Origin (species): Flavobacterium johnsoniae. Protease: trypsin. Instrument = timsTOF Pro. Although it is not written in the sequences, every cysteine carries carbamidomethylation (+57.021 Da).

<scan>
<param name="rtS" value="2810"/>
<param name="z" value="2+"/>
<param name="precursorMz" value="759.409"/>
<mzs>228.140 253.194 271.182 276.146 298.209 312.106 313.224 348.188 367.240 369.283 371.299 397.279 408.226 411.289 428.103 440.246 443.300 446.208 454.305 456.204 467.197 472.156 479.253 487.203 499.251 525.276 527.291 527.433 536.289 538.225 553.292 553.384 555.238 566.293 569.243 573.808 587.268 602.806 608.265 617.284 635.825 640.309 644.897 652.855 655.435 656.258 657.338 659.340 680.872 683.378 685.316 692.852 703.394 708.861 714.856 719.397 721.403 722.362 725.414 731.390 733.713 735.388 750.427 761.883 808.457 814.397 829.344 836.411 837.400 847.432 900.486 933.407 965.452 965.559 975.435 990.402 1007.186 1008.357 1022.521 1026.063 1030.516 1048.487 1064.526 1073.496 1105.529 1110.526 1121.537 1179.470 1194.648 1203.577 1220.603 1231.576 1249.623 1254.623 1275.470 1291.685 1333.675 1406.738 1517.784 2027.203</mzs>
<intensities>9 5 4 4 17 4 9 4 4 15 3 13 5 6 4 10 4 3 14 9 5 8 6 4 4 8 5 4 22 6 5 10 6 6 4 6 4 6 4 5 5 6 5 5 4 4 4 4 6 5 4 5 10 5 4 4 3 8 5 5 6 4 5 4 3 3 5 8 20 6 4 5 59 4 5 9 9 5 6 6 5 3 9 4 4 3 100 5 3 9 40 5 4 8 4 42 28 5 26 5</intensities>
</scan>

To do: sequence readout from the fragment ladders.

The precursor ion (m/z 759.409, charge 2+) has a neutral mass of 1516.803 Da.

y ladder as read from the C-terminus, with water plus a proton (19.018) as the base:
y? 408.226: +389.208 = residues left unassigned
y? 479.253: +71.027 = A
y? 536.289: +57.036 = G
y? 722.362: +186.073 = W
y? 836.411: +114.049 = N
y? 965.452: +129.041 = E
y? 1064.526: +99.074 = V
y? 1121.537: +57.011 = G
y? 1220.603: +99.066 = V
y? 1333.675: +113.072 = L/I
Intact peptide (MH+) less the final y ion: 184.14 = a gap that could be A + L/I

Beginning at a proton (1.007), read the b ions from the N-terminus:
b? 298.209: +297.202 = residues left unassigned
b? 397.279: +99.070 = V
b? 454.305: +57.026 = G

The steps fix (184.14 Da)LVGVENWGA(389.208 Da), where a mass stands for residues that they leave open. I and L are not distinguished.

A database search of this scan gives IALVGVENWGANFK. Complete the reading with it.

IA weighs 184.121, for the gap of 184.14.
NFK weighs 389.206, for the gap of 389.208.
Calculated mass 1516.804 Da; observed 1516.803 Da.

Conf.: 99%
Marked peaks:
298.209 → b3
369.283 → a4
397.279 → b4
408.226 → y3
454.305 → b5
479.253 → y4
536.289 → y5
722.362 → y6
836.411 → y7
965.452 → y8
1022.521 → b10-NH3
1064.526 → y9
1121.537 → y10
1203.577 → y11-NH3
1220.603 → y11
1333.675 → y12